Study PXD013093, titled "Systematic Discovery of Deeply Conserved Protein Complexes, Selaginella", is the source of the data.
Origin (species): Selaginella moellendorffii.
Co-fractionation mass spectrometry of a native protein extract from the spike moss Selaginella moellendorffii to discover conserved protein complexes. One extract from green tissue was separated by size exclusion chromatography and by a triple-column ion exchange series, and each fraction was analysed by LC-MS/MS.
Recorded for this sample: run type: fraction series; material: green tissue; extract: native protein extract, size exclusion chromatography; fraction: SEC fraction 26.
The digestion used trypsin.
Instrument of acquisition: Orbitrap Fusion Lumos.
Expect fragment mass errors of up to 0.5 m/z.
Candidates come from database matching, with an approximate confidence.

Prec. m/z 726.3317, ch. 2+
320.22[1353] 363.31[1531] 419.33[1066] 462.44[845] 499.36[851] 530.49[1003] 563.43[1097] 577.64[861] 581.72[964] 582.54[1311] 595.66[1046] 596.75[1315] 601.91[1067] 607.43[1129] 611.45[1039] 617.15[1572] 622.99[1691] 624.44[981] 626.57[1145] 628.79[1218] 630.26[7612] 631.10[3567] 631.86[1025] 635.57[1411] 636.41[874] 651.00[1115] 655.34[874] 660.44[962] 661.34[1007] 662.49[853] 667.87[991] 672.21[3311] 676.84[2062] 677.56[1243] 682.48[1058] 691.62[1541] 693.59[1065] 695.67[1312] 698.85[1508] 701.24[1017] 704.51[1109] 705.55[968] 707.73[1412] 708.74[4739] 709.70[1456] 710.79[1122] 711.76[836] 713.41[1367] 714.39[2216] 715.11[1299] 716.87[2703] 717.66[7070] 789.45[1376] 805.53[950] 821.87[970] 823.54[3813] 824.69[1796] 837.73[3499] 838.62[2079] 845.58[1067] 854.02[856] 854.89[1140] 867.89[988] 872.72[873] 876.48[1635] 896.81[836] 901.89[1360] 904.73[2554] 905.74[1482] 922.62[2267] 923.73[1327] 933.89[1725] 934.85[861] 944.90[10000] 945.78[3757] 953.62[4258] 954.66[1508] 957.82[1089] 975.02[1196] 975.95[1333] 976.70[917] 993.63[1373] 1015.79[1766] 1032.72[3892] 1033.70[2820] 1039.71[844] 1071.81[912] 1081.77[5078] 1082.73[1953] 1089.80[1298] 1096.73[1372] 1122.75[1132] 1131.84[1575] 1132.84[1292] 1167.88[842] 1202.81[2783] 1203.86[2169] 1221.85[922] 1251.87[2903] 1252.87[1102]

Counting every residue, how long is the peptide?
It contains 13 residues.

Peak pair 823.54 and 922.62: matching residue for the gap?
Delta = 99.08; match: valine (V) (residue mass 99.07).

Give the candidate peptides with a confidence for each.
{"MVVEAVTDMGEDR": 0.99}

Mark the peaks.
y3 419.33, b5 530.49, y5 607.43, b6-H2O or y11^2+ 611.45, prec-H2O^2+ 717.66, y7 823.54, y7 13C 824.69, b8 845.58, y8 922.62, y8 13C 923.73, y9 993.63, y10 1122.75, y11 1221.85